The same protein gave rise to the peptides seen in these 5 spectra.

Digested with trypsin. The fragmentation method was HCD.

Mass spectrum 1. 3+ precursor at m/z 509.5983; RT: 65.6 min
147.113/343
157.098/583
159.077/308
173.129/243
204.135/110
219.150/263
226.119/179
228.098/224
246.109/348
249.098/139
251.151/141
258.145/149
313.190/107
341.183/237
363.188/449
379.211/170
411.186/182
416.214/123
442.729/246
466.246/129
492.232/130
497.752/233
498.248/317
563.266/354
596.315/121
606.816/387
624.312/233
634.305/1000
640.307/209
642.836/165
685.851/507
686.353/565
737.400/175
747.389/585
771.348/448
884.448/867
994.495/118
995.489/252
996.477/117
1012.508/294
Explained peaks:
| m/z | ion |
|---|---|
| 147.11 | y1 +K |
| 363.19 | y3 +SE |
| 492.23 | y4 +E |
| 563.27 | y5 +A |
| 634.31 | y6 +A |
| 747.39 | y7 +I |
| 884.45 | y8 +H |
| 442.73 | y8^2+ |
| 1012.51 | y9 +Q |
| 606.82 | y11^2+ +SI |
| 685.85 | y13^2+ +SA |
| 157.10 | b2 +GV |
| 258.15 | y2-18 |
| 994.50 | y9-18 |
| 995.49 | y9-17 |
| 497.75 | y9-18^2+ |
| 498.25 | y9-17^2+ |
| 226.12 | b3-18 |
| 159.08 | internal-SA |
| 228.10 | internal-SAS-18 |
| 246.11 | internal-SAS |
| 251.15 | internal-HI |
| 379.21 | internal-IQH |
| 466.25 | internal-SIQH |
| 686.35 | y13^2+ iso1 |
Rank 1: GVSASIQHIAAESEK
Probability correct: 0.99

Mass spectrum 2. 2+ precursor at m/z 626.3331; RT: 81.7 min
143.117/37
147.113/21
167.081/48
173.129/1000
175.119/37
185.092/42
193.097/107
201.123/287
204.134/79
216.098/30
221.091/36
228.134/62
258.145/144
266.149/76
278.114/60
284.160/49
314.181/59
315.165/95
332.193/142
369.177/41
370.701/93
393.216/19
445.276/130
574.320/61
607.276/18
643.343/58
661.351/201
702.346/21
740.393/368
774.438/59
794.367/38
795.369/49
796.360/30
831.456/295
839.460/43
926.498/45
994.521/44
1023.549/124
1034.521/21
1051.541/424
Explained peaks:
| m/z | ion |
|---|---|
| 147.11 | y1 +K |
| 204.13 | y2 +G |
| 332.19 | y3 +Q |
| 445.28 | y4 +I |
| 574.32 | y5 +E |
| 661.35 | y6 +S |
| 774.44 | y7 +L |
| 831.46 | y8 +G |
| 994.52 | y9 +Y |
| 1051.54 | y10 +G |
| 201.12 | b2 +TV |
| 258.15 | b3 +G |
| 314.18 | y3-18 |
| 315.17 | y3-17 |
| 643.34 | y6-18 |
| 1034.52 | y10-17 |
| 173.13 | a2 |
| 193.10 | internal-GY-28 |
| 221.09 | internal-GY |
| 278.11 | internal-GYG |
Rank 1: TVGYGLSEIQGK
Probability correct: 0.99

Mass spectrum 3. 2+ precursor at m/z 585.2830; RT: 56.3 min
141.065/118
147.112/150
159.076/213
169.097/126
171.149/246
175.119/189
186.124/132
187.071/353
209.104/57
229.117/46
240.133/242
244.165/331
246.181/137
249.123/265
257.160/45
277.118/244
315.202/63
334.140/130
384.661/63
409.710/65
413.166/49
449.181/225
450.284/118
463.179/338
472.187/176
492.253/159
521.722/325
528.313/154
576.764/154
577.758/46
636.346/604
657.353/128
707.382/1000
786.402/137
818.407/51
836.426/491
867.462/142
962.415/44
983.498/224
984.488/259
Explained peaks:
| m/z | ion |
|---|---|
| 175.12 | y1 +R |
| 450.28 | y3 +FK |
| 636.35 | y5 +GE |
| 707.38 | y6 +A |
| 836.43 | y7 +E |
| 983.50 | y8 +F |
| 492.25 | y8^2+ |
| 187.07 | b2 +GE |
| 334.14 | b3 +F |
| 463.18 | b4 +E |
| 409.71 | y7-18^2+ |
| 159.08 | a2 |
| 576.76 | p-17^2+ |
| 249.12 | internal-EF-28 |
| 277.12 | internal-EF |
Rank 1: GEFEAGEFKR
Probability correct: 0.99

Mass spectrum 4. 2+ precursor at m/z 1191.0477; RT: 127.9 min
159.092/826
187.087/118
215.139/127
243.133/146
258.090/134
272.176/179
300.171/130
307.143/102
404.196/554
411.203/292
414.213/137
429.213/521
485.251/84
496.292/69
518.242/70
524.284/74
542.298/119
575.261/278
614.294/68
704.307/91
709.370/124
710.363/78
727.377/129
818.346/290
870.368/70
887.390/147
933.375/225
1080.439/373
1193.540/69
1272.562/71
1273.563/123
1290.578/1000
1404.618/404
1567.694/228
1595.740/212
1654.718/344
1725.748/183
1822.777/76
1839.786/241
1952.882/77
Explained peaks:
| m/z | ion |
|---|---|
| 307.14 | y2 +C[Carbamidomethyl]K |
| 404.20 | y3 +P |
| 518.24 | y4 +N |
| 575.26 | y5 +G |
| 704.31 | y6 +E |
| 818.35 | y7 +N |
| 933.38 | y8 +D |
| 1080.44 | y9 +F |
| 1290.58 | y11 +PI |
| 1404.62 | y12 +N |
| 1567.69 | y13 +Y |
| 1654.72 | y14 +S |
| 1725.75 | y15 +A |
| 1839.79 | y16 +N |
| 1952.88 | y17 +I |
| 243.13 | b2 +EI |
| 429.21 | b3 +W |
| 542.30 | b4 +I |
| 727.38 | b6 +NA |
| 1272.56 | y11-18 |
| 1273.56 | y11-17 |
| 1822.78 | y16-17 |
| 411.20 | b3-18 |
| 524.28 | b4-18 |
| 709.37 | b6-18 |
| 215.14 | a2 |
| 258.09 | internal-PC[Carbamidomethyl] |
| 272.18 | internal-IW-28 |
| 300.17 | internal-IW |
| 414.21 | internal-WIN |
| 485.25 | internal-WINA |
| 159.09 | W immonium |
Rank 1: EIWINASYNPIFDNEGNPC[Carbamidomethyl]K
Probability correct: 0.99

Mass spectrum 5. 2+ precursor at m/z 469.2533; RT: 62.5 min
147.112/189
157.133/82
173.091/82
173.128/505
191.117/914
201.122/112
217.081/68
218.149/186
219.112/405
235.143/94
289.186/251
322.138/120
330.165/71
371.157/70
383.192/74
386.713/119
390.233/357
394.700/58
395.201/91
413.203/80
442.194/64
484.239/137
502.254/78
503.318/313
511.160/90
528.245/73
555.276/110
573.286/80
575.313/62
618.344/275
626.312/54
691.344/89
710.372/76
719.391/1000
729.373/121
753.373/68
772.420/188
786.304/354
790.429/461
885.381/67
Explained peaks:
| m/z | ion |
|---|---|
| 147.11 | y1 +K |
| 218.15 | y2 +A |
| 289.19 | y3 +A |
| 390.23 | y4 +T |
| 503.32 | y5 +I |
| 618.34 | y6 +D |
| 719.39 | y7 +T |
| 790.43 | y8 +A |
| 219.11 | b2 +FA |
| 201.12 | y2-17 |
| 772.42 | y8-18 |
| 386.71 | y8-18^2+ |
| 191.12 | a2 |
| 173.09 | internal-AT |
| 217.08 | internal-TD |
| 330.17 | internal-TDI |
Rank 1: FATDITAAK
Probability correct: 0.99

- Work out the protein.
  Chemotaxis protein (B9G79_05090, A0A1Z3N6B9, Bdellovibrio bacteriovorus).

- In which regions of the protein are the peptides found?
  EIWINASYNPIFDNEGNPCK (105-124), GEFEAGEFKR (211-220), FATDITAAK (250-258), TVGYGLSEIQGK (296-307), GVSASIQHIAAESEK (647-661).

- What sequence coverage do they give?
  covered=66; length=692 residues; coverage=10%